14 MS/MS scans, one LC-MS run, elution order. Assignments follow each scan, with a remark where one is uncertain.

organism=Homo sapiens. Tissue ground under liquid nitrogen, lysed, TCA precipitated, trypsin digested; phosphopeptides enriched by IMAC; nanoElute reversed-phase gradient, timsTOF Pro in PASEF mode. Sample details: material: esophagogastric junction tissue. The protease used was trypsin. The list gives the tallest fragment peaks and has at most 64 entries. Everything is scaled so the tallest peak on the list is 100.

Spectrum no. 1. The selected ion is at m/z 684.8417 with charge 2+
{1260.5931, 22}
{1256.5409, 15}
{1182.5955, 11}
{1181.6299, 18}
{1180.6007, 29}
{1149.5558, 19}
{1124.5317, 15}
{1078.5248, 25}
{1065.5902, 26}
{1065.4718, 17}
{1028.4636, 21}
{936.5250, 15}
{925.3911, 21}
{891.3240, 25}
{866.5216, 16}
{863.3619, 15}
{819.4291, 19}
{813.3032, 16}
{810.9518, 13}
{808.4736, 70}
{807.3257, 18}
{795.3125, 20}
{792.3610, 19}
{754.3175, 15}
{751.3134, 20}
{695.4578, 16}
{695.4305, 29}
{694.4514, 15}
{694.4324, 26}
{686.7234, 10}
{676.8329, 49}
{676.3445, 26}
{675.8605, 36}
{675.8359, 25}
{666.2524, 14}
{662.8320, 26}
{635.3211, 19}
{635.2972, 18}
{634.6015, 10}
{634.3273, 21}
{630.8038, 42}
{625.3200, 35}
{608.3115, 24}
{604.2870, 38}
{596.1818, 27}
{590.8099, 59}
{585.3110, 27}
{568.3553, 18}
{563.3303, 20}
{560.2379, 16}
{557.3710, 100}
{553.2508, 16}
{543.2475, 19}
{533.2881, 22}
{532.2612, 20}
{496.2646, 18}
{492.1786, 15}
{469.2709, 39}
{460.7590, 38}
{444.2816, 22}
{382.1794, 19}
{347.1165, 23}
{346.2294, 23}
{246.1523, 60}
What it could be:
1. TSDEQNHLVVAR (99%)
Identified fragments:
y2+	246.1523
y4+	444.2816
y9++	533.2881
y5+	557.3710
y10++	590.8099
y11-H2O++	625.3200
y11++	634.3273
p-H2O++	675.8359
p-NH3++	676.3445
y6+	694.4324
y7+	808.4736
b8+	925.3911
y8+	936.5250
y9+	1065.5902
y10+	1180.6007

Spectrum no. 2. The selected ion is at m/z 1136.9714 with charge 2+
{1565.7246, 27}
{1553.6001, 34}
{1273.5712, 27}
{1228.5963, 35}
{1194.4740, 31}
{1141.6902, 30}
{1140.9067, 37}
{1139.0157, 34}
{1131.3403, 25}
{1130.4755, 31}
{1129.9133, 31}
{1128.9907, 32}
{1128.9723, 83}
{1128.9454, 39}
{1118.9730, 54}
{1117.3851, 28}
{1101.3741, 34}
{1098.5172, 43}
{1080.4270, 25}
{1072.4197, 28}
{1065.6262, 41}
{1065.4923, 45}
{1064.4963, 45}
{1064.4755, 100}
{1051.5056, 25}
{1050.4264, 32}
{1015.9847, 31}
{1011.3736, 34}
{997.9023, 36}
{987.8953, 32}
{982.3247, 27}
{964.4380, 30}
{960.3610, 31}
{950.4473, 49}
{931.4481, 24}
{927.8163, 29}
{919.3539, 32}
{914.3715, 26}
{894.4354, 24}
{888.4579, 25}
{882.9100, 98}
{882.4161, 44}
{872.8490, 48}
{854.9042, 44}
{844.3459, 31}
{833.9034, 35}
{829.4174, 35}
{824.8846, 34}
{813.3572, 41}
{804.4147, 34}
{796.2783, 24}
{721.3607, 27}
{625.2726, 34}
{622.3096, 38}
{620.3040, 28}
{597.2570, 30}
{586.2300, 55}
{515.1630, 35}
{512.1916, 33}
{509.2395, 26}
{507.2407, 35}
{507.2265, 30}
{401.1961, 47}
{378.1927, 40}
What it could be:
1. EGIC(+57.02)GSC(+57.02)AM(+15.99)NINGGN(+0.98)TLAC(+57.02)TR (65%)
2. EGIC(+57.02)GSC(+57.02)AM(+15.99)NIN(+0.98)GGNTLAC(+57.02)TR (10%)
Identified fragments (top candidate):
y4+	507.2407
b6-H2O+	586.2300
y6+	721.3607
y9+	950.4473
b9+	982.3247
y10+	1064.4755
y12-H2O+	1273.5712

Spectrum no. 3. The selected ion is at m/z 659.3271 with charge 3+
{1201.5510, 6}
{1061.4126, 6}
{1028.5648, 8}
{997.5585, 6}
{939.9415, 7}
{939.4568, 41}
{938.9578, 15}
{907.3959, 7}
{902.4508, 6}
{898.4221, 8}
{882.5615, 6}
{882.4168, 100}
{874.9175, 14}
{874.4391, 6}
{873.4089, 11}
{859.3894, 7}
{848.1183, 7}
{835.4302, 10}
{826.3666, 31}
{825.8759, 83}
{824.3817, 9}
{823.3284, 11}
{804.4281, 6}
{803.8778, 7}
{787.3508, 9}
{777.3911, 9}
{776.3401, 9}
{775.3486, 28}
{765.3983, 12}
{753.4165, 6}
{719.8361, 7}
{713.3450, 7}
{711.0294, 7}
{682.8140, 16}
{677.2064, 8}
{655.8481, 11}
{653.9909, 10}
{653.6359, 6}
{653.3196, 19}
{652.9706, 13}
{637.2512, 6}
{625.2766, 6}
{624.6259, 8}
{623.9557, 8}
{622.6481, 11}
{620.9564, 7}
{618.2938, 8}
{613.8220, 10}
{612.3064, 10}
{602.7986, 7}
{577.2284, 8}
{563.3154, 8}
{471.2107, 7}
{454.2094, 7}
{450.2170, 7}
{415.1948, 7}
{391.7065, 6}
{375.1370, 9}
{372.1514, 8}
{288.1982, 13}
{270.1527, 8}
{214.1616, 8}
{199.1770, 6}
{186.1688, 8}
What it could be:
1. VLLTWRPVGMEEDSSEK (90%)
Identified fragments:
y4+	450.2170
p-H2O+++	653.3196
y13++	775.3486
y7+	823.3284
y14++	825.8759
y15-H2O++	873.4089
y15++	882.4168
y16++	938.9578

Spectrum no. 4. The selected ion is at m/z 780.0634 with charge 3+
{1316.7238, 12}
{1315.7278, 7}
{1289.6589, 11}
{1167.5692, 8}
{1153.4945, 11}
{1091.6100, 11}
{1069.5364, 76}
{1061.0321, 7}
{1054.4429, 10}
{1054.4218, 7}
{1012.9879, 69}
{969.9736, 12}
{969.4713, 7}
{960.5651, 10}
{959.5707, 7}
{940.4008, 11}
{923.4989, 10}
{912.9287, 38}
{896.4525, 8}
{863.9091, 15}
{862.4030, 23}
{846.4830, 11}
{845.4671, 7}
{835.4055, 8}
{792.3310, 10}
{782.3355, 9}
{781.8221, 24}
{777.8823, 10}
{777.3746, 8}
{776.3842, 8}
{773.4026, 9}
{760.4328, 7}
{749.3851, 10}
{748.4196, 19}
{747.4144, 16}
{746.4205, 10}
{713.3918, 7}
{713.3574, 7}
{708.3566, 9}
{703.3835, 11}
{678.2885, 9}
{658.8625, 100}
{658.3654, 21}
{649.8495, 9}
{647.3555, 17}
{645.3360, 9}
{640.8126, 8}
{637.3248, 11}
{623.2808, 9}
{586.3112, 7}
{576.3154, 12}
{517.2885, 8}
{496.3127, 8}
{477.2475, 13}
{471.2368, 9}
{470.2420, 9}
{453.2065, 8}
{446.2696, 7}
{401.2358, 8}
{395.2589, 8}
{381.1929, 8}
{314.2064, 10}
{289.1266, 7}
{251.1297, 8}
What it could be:
1. TVLSLTGNPC(+57.02)KEDYLAVC(+57.02)GLK (99%)
Identified fragments:
b3+	314.2064
b4+	401.2358
y4+	477.2475
b5-H2O+	496.3127
y5+	576.3154
b11++	586.3112
y6+	647.3555
b13++	708.3566
y19+++	713.3574
y7+	760.4328
y15++	862.4030
y16++	912.9287
y8+	923.4989
y17++	969.4713
y17++ isotope	969.9736
y18++	1012.9879
y19-NH3++	1061.0321
y19++	1069.5364
y10+	1167.5692

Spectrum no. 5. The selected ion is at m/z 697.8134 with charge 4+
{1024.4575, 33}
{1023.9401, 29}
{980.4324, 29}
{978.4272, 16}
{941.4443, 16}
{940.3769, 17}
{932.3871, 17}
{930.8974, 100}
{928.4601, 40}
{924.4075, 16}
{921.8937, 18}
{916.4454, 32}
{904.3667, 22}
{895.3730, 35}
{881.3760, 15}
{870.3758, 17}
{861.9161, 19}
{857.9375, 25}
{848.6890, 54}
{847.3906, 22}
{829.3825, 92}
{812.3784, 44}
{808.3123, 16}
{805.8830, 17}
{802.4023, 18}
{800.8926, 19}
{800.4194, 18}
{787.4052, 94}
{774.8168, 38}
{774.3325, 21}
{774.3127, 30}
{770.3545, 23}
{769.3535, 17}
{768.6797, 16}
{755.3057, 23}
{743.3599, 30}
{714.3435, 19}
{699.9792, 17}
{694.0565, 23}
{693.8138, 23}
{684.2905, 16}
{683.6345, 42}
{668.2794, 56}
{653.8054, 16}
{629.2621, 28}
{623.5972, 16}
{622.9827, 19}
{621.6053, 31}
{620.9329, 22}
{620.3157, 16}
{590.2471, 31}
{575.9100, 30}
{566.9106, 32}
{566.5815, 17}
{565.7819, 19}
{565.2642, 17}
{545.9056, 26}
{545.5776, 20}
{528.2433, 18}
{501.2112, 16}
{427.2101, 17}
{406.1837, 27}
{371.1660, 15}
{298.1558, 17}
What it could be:
1. AYHEQLSVAEITNAC(+57.02)FEPANQMVK + a potassium ion in place of a proton (+37.956 Da) (site open) (40%)
Identified fragments:
b7-H2O++	406.1837
b4+	501.2112
b5+	629.2621
b14-H2O++	774.3325
y7+	787.4052
b7+	829.3825
y15++	895.3730
y8+	916.4454
y16-H2O++	921.8937
b8+	928.4601
y16++	930.8974
y17++	980.4324
y18++	1023.9401

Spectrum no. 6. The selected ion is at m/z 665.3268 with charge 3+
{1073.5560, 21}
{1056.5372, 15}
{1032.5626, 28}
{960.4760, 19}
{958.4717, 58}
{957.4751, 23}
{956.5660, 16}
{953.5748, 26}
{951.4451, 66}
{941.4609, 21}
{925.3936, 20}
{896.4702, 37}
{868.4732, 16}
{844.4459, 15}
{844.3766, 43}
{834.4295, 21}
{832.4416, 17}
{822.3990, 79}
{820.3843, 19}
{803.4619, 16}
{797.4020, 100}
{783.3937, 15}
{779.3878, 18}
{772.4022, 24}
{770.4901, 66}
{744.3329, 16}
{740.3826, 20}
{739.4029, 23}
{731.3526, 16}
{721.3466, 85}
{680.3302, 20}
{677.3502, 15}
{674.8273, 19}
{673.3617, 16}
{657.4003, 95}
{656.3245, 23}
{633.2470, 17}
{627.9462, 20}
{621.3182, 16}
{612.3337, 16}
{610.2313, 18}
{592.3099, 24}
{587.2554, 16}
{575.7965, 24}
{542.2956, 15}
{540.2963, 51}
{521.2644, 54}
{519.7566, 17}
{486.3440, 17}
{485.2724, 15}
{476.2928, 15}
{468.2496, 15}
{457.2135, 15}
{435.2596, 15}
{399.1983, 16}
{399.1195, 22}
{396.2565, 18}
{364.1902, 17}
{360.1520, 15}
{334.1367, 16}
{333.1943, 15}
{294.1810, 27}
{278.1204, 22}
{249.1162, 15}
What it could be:
1. PLTEVAEGVFETEAPGGYK (99%)
Identified fragments:
b3-H2O+	294.1810
y5+	521.2644
b5+	540.2963
y6+	592.3099
y7+	721.3466
b7+	740.3826
b8-H2O+	779.3878
b8+	797.4020
y8+	822.3990
a9+	868.4732
b9+	896.4702
y9+	951.4451

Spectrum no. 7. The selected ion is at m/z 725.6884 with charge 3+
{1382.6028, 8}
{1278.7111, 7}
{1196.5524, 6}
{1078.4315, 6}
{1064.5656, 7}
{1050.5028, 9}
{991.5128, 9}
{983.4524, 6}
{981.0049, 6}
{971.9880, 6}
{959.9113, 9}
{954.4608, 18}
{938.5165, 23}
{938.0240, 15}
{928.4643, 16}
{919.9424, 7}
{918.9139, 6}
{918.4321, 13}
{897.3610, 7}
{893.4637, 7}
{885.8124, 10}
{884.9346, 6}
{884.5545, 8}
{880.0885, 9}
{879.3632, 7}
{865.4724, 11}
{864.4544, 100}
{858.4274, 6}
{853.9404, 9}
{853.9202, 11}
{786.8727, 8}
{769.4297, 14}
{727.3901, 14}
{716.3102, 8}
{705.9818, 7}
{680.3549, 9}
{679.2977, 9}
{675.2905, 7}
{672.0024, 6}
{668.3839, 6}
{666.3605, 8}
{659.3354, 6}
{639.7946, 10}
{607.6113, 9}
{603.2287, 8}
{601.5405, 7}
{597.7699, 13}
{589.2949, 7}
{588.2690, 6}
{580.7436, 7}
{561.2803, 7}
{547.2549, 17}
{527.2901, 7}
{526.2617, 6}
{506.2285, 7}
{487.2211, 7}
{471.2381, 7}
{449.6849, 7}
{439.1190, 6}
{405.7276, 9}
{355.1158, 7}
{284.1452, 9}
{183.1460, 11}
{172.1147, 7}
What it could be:
1. NTN(+0.98)GSQFFITTVPTPHLDGK (25%)
Identified fragments:
b6+	603.2287
y6+	666.3605
y8+	864.4544
b8-H2O+	879.3632
b8+	897.3610
b17-H2O++	919.9424
y18-NH3++	971.9880
y10+	1064.5656
y12+	1278.7111

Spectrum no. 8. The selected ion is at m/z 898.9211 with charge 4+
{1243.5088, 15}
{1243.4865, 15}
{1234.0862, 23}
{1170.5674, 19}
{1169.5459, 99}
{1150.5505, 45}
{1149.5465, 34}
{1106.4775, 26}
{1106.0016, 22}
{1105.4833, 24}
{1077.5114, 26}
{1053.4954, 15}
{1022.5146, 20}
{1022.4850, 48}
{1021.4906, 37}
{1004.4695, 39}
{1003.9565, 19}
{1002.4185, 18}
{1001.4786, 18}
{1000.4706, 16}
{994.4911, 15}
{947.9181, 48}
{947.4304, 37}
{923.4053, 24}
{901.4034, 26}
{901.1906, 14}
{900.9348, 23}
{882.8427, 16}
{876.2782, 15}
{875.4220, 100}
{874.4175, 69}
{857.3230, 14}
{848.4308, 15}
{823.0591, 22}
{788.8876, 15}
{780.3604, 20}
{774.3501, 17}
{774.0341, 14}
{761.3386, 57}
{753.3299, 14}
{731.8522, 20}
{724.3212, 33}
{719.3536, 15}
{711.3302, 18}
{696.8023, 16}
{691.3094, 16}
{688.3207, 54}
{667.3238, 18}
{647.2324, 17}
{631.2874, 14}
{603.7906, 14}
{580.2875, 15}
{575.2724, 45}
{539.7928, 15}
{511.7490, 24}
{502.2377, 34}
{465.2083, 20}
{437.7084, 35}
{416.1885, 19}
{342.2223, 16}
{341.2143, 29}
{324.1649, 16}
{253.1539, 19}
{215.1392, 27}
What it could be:
1. FRC(+57.02)PEALFQPC(+57.02)FLGM(+15.99)ESC(+57.02)GIHKTTFN(+0.98)SIVK picked at isotope +1 (15%)
2. FRC(+57.02)PEALFQPC(+57.02)FLGM(+15.99)ESC(+57.02)GIHKTTFNSIVK picked at isotope +2 (10%)
Identified fragments (top candidate):
y4-NH3++	215.1392
b7++	437.7084
b8-H2O++	502.2377
b9++	575.2724
b6+	761.3386
b7+	874.4175
b7+ isotope	875.4220
b8-NH3+	1004.4695
b8+	1021.4906
b8+ isotope	1022.4850
b9+	1149.5465
b9+ isotope	1150.5505

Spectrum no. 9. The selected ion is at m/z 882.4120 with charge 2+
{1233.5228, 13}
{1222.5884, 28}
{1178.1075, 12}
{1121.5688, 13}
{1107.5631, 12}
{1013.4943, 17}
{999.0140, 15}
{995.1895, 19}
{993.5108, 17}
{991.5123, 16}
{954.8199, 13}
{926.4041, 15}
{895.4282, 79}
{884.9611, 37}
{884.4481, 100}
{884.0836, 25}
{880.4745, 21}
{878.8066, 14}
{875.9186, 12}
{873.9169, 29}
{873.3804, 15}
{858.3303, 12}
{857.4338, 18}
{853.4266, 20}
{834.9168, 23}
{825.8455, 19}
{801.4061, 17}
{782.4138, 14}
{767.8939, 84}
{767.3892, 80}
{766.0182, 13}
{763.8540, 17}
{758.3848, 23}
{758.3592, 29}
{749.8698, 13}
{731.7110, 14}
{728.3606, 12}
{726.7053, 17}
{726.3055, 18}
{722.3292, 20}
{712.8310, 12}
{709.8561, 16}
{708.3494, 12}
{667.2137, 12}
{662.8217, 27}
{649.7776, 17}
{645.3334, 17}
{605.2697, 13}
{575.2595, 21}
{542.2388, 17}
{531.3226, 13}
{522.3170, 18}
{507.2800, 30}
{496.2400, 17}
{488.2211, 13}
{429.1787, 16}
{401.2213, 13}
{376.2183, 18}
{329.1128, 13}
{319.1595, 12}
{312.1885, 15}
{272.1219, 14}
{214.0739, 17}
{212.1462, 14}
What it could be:
1. DDPLTN(+0.98)LNTAFDVAEK (30%)
Identified fragments:
b5+	542.2388
y6+	708.3494
y13-H2O++	709.8561
y14-H2O++	758.3848
y14++	767.3892
y14++ isotope	767.8939
y10+	1107.5631
y11+	1222.5884

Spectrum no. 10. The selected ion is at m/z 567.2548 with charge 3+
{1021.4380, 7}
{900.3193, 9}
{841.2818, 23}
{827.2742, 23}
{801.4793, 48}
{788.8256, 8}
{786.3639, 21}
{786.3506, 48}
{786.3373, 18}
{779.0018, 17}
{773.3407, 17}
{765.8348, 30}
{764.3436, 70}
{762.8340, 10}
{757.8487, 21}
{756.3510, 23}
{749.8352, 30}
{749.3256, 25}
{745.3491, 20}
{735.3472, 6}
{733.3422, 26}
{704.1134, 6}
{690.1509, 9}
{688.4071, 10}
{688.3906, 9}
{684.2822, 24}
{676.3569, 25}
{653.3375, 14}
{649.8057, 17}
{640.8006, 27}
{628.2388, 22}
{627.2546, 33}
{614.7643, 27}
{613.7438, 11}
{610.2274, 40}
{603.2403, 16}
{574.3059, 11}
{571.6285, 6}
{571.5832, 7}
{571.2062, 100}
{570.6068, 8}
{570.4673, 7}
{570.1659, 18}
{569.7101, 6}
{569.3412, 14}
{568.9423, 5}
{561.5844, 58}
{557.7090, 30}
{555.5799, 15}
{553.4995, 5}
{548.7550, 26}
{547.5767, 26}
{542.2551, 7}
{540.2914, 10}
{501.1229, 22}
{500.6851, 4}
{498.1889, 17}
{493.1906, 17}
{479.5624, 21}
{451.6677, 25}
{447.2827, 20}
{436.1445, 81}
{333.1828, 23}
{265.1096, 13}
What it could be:
1. GAGTDEGC(+57.02)LIEILASR with a calcium ion in place of two protons (+37.947 Da); the site is not settled (40%)
Identified fragments:
y3+	333.1828
p-NH3+++	561.5844
y11-H2O++	640.8006
y11++	649.8057
y6+	688.3906
y13-NH3++	749.3256
y13++	757.8487
y14++	786.3506
y7+	801.4793

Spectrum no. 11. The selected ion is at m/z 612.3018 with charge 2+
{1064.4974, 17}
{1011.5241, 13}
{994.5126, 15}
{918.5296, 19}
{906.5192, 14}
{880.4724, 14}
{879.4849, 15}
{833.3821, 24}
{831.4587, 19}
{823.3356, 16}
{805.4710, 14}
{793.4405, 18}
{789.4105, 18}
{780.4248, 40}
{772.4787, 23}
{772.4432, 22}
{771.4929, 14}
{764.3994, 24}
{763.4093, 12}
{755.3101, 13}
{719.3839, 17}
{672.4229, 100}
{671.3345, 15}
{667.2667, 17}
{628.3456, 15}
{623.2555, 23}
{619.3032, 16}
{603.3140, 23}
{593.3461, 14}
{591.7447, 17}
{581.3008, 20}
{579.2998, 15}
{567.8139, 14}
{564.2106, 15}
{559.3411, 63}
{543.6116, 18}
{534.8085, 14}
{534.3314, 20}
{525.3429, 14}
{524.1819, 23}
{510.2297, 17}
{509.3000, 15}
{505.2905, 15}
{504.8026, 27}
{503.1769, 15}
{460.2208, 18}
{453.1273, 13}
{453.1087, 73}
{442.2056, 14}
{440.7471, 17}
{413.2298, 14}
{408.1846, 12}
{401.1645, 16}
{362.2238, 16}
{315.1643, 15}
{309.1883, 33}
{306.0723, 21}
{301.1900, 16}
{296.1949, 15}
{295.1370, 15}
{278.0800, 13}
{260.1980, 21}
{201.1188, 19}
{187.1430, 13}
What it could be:
1. C(+47.98)GPM(+15.99)VLDALIK (85%)
Identified fragments:
y2+	260.1980
a3+	278.0800
b3+	306.0723
b4+	453.1087
y5+	559.3411
y6+	672.4229
y7+	771.4929
y8+	918.5296

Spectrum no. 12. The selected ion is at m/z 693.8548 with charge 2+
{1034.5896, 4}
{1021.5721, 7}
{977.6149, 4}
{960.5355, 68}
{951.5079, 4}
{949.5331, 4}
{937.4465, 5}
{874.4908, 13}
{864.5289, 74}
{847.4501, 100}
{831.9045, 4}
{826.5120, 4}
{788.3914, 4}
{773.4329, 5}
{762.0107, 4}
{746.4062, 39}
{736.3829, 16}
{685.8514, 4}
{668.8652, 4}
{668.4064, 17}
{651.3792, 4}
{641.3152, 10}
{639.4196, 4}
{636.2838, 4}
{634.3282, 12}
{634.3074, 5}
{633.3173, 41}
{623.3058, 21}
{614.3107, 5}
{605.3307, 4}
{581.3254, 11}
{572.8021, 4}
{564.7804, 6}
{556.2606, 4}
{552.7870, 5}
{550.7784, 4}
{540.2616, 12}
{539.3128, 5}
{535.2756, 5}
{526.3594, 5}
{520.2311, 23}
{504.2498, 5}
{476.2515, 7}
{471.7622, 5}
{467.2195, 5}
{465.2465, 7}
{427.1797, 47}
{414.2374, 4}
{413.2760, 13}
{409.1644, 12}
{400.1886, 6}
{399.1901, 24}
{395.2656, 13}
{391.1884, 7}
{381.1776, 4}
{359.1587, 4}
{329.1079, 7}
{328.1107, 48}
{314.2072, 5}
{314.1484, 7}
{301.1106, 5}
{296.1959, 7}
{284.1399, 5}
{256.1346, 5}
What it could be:
1. (+26.02)-EGDVLTLLESER (85%)
Identified fragments:
int. VLT-H2O	296.1959
int. VLT	314.2072
b3+	328.1107
y3+	391.1884
b4-H2O+	409.1644
b4+	427.1797
y8-H2O++	471.7622
y4+	520.2311
b5+	540.2616
b6-H2O+	623.3058
y5+	633.3173
b6+	641.3152
b7-H2O+	736.3829
y6+	746.4062
y7+	847.4501
y8+	960.5355

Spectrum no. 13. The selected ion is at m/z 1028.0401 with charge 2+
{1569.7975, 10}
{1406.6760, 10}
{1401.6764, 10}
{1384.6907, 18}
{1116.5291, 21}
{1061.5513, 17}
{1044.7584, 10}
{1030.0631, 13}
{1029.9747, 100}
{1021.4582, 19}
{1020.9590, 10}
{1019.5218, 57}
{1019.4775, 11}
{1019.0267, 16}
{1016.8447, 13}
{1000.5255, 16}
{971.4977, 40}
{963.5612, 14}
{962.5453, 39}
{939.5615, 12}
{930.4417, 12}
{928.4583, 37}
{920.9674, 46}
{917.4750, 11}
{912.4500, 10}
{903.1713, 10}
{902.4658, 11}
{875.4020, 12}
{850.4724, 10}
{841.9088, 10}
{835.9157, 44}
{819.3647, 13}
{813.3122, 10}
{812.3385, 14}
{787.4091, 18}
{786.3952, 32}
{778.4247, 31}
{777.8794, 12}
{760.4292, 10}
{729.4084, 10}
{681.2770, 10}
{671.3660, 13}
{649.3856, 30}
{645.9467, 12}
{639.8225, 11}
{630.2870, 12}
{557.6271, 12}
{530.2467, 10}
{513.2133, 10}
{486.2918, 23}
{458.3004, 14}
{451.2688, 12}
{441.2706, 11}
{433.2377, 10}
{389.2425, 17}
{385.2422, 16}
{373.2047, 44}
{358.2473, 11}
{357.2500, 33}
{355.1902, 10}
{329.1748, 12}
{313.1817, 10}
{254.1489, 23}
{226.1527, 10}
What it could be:
1. ITGITGQDGSYLAEFLLEK (99%)
Identified fragments:
b3-H2O+	254.1489
a4+	357.2500
int. TGIT	373.2047
b4+	385.2422
y3+	389.2425
b5+	486.2918
y5+	649.3856
b7+	671.3660
y6-H2O+	760.4292
y6+	778.4247
b8+	786.3952
y15++	835.9157
b10-H2O+	912.4500
y17++	920.9674
b10+	930.4417
y8+	962.5453
y18++	971.4977
p-H2O++	1019.0267
p-NH3++	1019.5218
y12+	1384.6907
b14+	1406.6760
y14+	1569.7975

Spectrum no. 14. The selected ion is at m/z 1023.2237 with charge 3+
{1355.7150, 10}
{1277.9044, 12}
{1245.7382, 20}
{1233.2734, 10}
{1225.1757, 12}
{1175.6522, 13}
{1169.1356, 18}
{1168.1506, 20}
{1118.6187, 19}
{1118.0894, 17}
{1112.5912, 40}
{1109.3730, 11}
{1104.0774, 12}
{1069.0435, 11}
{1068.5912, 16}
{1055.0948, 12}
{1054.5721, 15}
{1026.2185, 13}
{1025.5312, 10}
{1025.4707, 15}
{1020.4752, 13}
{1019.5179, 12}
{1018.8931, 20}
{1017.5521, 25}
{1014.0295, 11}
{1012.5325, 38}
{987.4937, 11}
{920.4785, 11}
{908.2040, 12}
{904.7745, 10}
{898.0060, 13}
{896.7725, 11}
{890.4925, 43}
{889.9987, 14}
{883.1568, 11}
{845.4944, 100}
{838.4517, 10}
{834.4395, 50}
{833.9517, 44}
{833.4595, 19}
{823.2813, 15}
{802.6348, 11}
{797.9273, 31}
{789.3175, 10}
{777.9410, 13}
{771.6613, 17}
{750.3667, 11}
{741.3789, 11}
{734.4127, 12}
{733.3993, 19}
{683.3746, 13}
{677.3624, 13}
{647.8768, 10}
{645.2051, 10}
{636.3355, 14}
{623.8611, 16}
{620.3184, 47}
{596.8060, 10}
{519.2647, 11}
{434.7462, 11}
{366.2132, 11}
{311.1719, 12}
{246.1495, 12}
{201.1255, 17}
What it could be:
1. RPEVHLLPPPSEELALNELVTLTC(+57.02)LAR (90%)
Identified fragments:
y4+	519.2647
y5+	620.3184
y11-H2O++	636.3355
y6+	733.3993
b13++	741.3789
b14++	797.9273
b15++	833.4595
y7+	834.4395
b7+	845.4944
b16++	889.9987
p-NH3+++	1017.5521
y19-H2O++	1054.5721
b21++	1168.1506
y10+	1175.6522
y22++	1225.1757